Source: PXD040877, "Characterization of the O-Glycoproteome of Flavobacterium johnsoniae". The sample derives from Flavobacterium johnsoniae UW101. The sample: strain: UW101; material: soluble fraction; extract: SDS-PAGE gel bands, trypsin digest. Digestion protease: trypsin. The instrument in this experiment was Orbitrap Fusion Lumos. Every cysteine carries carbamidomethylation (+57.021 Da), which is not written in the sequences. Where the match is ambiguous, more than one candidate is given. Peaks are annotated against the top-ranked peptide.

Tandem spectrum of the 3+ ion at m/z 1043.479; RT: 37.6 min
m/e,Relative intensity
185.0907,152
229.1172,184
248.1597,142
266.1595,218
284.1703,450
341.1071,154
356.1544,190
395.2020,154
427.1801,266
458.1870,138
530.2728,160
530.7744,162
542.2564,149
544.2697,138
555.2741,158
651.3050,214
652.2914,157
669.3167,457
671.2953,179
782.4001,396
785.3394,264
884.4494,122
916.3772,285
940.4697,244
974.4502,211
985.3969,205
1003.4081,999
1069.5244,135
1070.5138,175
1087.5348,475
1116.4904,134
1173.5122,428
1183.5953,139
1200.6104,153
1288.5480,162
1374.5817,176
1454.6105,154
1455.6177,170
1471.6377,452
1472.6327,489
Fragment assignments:
* 1003.4081 = y8
* 1472.6327 = y13 13C
* 1087.5348 = b10
* 669.3167 = b6
* 1471.6377 = y13
* 284.1703 = y2
* 1173.5122 = y10
* 782.4001 = b7
* 916.3772 = y7
* 427.1801 = b4
* 785.3394 = y6
* 940.4697 = b9
* 266.1595 = y2-H2O
* 651.3050 = b6-H2O
* 985.3969 = y8-H2O
* 356.1544 = internal PSNG
* 229.1172 = internal VE
* 671.2953 = y5
* 1374.5817 = y12
* 1070.5138 = b10-NH3
* 1455.6177 = y13-NH3 13C
* 555.2741 = b5
* 652.2914 = b6-NH3
* 395.2020 = y3-H2O
* 1454.6105 = y13-NH3
* 1200.6104 = b11
* 185.0907 = internal PS
* 542.2564 = y4
* 1183.5953 = b11-NH3
* 458.1870 = internal VEND
* 544.2697 = b10^2
* 1069.5244 = b10-H2O
* 1116.4904 = y9
Assignment: (+26)-IGDDKNITGFIVENDPSNGISMNEEEHK
Confidence: 0.90
Alternative assignments: nothing close
PTMs: an acetaldehyde adduct on the N-terminus; Calculated mass: 3127.4404 Da; Cleavages seen: 17 of 27; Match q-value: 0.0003; Protein: Acyl-CoA dehydrogenase domain protein (Fjoh_4756, A5FAM0); Location: 201-228; Precursor neutral mass: 3127.415 Da; Order taken from the database: I1-D4, T8-G9, V12-D15, S17-N18, H27-K28